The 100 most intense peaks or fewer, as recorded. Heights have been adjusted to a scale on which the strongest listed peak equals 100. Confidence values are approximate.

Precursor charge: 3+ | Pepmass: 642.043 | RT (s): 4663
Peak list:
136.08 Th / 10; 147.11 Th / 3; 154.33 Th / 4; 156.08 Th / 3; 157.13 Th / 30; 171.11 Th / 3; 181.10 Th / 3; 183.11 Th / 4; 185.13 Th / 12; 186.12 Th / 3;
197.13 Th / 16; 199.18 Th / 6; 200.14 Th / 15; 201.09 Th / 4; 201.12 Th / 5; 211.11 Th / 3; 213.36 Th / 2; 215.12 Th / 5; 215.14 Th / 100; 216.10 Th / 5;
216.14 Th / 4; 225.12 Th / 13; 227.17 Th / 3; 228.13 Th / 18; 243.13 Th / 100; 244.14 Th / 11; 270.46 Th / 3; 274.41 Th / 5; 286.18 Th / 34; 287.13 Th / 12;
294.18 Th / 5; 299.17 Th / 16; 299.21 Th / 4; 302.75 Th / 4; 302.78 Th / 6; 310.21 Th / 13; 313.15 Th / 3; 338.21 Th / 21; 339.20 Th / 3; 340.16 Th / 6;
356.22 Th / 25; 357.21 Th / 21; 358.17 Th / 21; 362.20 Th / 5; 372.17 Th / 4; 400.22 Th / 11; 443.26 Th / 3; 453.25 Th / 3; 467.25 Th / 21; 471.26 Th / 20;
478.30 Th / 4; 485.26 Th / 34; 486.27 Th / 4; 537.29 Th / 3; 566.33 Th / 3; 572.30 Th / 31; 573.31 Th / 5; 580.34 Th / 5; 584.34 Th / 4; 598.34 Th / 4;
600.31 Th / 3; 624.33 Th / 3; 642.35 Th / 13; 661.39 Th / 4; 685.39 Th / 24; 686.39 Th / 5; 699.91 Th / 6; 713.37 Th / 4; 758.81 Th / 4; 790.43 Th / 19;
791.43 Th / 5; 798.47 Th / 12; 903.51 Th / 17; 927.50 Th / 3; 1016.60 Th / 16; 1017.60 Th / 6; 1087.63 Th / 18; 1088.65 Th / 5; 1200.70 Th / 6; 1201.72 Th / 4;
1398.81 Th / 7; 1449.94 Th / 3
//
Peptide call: ALNLNPTLALIEK[Carboxymethyl]LGGTK
Posterior probability: 0.75
Peak labels: 147.11 is y1 | 362.20 is y4 | 661.39 is y6 | 790.43 is y7 | 903.51 is y8 | 1016.60 is y9 | 1087.63 is y10 | 1200.70 is y11 | 1398.81 is y13 | 699.91 is y13 2+ | 185.13 is b2 | 299.17 is b3 | 443.26 is y8-H2O 2+ | 157.13 is a2 | 791.43 is y7 M+1 | 1017.60 is y9 M+1

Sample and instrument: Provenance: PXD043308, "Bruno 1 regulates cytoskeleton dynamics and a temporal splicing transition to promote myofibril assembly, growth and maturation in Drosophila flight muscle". Material from Drosophila melanogaster was analysed. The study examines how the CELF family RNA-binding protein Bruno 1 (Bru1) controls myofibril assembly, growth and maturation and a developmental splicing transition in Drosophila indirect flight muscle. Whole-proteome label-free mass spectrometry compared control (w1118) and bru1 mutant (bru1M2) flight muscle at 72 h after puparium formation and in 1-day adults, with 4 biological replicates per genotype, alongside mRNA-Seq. Conditions of this sample: material: flight muscle. The peptides result from digestion with trypsin. Acquired on Q Exactive HF with HCD.